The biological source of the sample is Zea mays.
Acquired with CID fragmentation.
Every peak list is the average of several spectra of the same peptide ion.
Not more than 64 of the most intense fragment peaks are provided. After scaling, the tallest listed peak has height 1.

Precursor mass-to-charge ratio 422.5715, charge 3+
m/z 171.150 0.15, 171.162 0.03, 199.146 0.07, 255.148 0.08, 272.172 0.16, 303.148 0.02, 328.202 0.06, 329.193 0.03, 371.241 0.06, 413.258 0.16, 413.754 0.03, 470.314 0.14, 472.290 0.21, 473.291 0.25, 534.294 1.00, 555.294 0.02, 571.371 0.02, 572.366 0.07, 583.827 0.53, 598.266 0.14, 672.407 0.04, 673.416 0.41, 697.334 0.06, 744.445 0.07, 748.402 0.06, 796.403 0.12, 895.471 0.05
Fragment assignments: 272.172 is y2, 371.241 is y3, 470.314 is y4, 748.402 is y6, 534.294 is y8++, 583.827 is y9++, 199.146 is b2, 796.403 is b6, 895.471 is b7, 255.148 is y2-NH3, 171.150 is a2, 598.266 is int YRYD
Suggested sequence: VVYRYDVVPR 99%
Modified residues: none; Formula: C59H92N16O15; Share of listed intensity explained: 64%; Cleavages seen: 6 of 9